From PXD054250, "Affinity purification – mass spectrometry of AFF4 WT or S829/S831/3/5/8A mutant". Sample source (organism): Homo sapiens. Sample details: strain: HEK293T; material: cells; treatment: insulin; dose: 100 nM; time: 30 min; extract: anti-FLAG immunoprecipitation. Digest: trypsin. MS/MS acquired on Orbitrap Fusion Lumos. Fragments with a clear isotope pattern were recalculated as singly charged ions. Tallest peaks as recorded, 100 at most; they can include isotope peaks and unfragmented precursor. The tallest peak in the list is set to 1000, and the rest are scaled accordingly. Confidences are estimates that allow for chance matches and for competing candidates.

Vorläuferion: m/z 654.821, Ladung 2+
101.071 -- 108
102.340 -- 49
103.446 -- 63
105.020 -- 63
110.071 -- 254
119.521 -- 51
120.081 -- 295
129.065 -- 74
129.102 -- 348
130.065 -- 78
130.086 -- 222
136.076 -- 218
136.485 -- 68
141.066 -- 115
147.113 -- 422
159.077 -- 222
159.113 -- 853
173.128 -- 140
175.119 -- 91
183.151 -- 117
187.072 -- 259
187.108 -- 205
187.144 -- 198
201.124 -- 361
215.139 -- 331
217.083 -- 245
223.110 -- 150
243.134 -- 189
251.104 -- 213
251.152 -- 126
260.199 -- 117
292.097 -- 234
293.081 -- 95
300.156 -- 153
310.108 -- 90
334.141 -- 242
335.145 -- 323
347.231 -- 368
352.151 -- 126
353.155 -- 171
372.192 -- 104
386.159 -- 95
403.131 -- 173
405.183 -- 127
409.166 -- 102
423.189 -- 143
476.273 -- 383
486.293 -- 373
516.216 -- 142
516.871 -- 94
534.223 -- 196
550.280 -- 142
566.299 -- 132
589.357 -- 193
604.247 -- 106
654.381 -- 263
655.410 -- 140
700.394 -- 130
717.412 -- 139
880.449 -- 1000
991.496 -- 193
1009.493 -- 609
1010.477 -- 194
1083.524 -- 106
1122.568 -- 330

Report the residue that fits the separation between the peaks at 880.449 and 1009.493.
For a gap of 129.044, the match is glutamate (E), with residue mass 129.043.

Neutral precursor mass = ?
1307.627 Da, obtained as 2 × (m/z − 1.00728).

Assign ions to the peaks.
* 147.113 = y1 +K
* 260.199 = y2 +L
* 347.231 = y3 +S
* 476.273 = y4 +E
* 589.357 = y5 +I
* 717.412 = y6 +Q
* 880.449 = y7 +M[+31.9898]
* 1009.493 = y8 +E
* 1122.568 = y9 +L
* 187.072 = b2 +AD
* 300.156 = b3 +L
* 129.102 = y1-H2O
* 130.086 = y1-NH3
* 700.394 = y6-NH3
* 991.496 = y8-H2O
* 159.077 = a2
* 405.183 = internal-M[+31.9898]QI
* 534.223 = internal-LEM[+31.9898]Q
* 101.071 = imm. Q

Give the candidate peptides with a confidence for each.
ADLEM[+31.9898]QIESLK
Match confidence: probable
Other contenders: none found

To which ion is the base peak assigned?
For m/z 880.449, the assignment is y7: the last 7 residues (MQIESLK), charge 1+.

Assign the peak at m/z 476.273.
It is y4 at m/z 476.273: the last 4 residues (ESLK), charge 1+.

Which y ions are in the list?
y1, y2, y3, y4, y5, y6, y7, y8 and y9.

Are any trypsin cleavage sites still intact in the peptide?
No.